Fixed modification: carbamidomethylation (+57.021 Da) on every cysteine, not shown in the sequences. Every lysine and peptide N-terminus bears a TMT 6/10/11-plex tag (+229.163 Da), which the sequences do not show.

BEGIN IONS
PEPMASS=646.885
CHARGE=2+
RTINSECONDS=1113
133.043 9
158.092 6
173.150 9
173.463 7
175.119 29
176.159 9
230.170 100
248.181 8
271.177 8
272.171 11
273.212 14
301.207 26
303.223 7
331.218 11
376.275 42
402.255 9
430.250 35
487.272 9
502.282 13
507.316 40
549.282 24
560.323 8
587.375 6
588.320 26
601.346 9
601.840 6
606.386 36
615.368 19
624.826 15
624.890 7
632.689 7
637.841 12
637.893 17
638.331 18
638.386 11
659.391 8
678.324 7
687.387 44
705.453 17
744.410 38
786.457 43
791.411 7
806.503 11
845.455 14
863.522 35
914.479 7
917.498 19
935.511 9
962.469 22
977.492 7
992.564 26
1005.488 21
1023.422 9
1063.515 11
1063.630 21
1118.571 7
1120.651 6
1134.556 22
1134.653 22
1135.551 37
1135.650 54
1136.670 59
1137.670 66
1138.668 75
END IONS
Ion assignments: y_1 +K 376.275, y_2 +M 507.316, y_3 +V 606.386, y_4 +V 705.453, y_5 +T 806.503, y_6 +G 863.522, y_7 +E 992.564, b_1 +A 301.207, b_2 +E 430.250, b_3 +G 487.272, b_4 +T 588.320, b_5 +V 687.387, b_6 +V 786.457, b_7 +M 917.498, a_1 273.212, a_2 402.255, a_4 560.323, a_5 659.391, cleaved tag 230.170
Interpretation: AEGTVVMK (0.99)
PTMs: only the fixed ones
Backbone bonds with an ion: 7 of 7
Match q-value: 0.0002
Organism: Homo sapiens
Residues whose order the peaks leave open: none
Likely also present: TGNLETCLR/2 at m/z 646.84, with y_1 175.119, b_3 502.282, y_4 549.282, b_4 615.368, y_5 678.324, b_5 744.410, y_6 791.411, b_6 845.455, y_8 962.469, b_7 1005.488, b_8 1118.571

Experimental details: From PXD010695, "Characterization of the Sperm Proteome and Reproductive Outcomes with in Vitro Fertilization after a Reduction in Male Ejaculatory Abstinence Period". The origin of the sample is Homo sapiens. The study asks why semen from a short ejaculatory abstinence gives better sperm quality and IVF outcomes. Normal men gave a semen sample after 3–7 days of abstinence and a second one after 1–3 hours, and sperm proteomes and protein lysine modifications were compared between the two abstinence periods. Sample conditions: material: sperm from semen; clinical group: normal. Digested with trypsin. Recorded with HCD fragmentation (instrument: Orbitrap Fusion).